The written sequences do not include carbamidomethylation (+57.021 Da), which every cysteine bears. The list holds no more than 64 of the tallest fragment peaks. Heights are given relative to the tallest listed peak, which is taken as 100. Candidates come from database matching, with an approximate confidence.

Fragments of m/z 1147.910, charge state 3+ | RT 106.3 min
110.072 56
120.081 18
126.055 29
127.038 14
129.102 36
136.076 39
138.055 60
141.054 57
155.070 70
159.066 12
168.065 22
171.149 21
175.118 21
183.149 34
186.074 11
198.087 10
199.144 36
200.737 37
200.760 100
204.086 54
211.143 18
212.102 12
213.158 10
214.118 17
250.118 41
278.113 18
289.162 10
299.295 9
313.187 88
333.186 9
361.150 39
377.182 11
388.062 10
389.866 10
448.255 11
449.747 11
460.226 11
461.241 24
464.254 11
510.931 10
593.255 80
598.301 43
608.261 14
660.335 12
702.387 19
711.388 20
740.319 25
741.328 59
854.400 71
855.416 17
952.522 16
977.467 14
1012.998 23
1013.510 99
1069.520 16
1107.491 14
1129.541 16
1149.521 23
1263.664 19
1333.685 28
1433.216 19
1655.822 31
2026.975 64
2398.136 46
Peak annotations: immonium H (110.072); immonium F (120.081); immonium Y (136.076); a2 (171.149); y1 (175.118); b2 (199.144); b3 (313.187); y3 (333.186); internal VNY (377.182); y4 (461.241); y5 (598.301); b6-H2O (660.335); y6 (711.388); y8 (952.522); y18(2+) (1013.510); y19-NH3(2+) (1069.520); y11 (1333.685); y26(2+) (1433.216); y14 (1655.822); y21 (2398.136)
Leading candidate: VVNYTTGPIVWGEPGTN(+0.98)GQHAFYQLLHQGTR, 70%; or VVNYTTGPIVWGEPGTNGQHAFYQLLHQGTR as its M+1 isotope, 5%; or something unlisted, 25%
The extra dalton could be deamidation or an isotope peak.

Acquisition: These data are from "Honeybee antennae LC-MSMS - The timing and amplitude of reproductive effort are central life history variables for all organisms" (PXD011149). Origin (species): Apis mellifera. The digest was prepared with trypsin. The data come from Q Exactive.